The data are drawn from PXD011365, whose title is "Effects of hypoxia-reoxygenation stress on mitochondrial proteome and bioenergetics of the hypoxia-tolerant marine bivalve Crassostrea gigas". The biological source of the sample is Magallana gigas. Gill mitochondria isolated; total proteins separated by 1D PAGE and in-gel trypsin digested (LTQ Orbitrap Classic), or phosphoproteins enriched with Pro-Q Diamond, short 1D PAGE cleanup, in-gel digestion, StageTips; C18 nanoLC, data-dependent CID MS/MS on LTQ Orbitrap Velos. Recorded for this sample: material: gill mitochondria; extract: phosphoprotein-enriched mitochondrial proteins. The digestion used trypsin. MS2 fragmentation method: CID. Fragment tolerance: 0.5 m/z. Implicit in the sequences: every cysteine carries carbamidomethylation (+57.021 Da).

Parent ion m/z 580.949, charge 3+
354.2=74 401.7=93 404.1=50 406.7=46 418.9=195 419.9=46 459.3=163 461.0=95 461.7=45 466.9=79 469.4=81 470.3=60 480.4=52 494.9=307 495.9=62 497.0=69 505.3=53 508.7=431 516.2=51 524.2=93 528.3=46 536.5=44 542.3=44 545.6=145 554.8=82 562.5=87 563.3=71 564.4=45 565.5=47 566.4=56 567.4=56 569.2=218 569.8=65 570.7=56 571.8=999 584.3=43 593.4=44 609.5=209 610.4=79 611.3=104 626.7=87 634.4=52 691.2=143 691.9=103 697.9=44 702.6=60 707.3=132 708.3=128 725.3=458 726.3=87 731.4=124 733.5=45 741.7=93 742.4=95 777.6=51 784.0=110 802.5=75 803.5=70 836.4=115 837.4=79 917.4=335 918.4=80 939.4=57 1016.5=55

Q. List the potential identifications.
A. HIIGYFADVNSDAYR, near certain

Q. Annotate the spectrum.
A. 725.3: y6; 508.7: b9^2; 917.4: b8; 609.5: b11^2; 459.3: b8^2; 707.3: y6-18; 731.4: b6; 784.0: b14^2; 611.3: y5; 401.7: b7^2; 524.2: y4; 726.3: y6 13C; 918.4: b8 13C; 939.4: y8; 1016.5: b9; 584.3: b5

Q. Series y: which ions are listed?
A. y4, y5, y6 and y8.

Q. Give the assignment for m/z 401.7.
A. The ion b7^2 accounts for m/z 401.7: the first 7 residues (HIIGYFA), charge 2+.